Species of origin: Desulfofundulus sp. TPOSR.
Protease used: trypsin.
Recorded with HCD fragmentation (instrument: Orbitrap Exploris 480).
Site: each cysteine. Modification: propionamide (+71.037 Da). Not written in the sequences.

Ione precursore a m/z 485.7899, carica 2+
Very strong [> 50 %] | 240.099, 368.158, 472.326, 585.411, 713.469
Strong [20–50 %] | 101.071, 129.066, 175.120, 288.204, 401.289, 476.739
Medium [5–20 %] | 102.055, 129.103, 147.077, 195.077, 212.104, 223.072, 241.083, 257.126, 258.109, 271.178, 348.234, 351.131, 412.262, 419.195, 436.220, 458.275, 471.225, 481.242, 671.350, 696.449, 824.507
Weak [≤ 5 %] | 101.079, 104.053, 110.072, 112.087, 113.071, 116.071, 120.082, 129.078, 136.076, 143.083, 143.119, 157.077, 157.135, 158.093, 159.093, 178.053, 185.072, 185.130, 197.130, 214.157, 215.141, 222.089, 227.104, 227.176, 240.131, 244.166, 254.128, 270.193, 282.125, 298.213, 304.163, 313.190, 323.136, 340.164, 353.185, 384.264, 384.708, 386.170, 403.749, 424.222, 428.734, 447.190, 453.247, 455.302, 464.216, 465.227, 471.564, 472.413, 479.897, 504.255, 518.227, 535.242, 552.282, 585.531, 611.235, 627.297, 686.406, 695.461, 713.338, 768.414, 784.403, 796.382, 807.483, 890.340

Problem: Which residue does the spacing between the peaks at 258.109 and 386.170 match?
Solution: Spacing 128.061 -> glutamine (Q), residue mass 128.059.

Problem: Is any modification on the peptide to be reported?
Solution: No.

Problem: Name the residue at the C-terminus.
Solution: Arginine, symbol R.

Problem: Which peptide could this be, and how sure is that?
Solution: EQQLALLR
Estimated confidence: very high

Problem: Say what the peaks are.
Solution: {"Imm-Q": 101.071, "a1+": 102.055, "Imm-R-NH3": 112.087, "int(LA-CO)": 157.135, "y1-NH3+": 158.093, "y1+": 175.120, "int(LA)": 185.130, "int(LL)": 227.176, "b2-H2O+": 240.099, "b2-NH3+": 241.083, "int(QQ)": 257.126, "b2+": 258.109, "y2-H2O+": 270.193, "y2-NH3+": 271.178, "y2+": 288.204, "int(LAL)": 298.213, "int(QLA)": 313.190, "b3-H2O+": 368.158, "y3-NH3+": 384.264, "b3+": 386.170, "y3+": 401.289, "y4-NH3+": 455.302, "y4+": 472.326, "b4-H2O+": 481.242, "b5-H2O+": 552.282, "y5+": 585.411, "y6-NH3+": 696.449, "y6+": 713.469, "y7-NH3+": 824.507}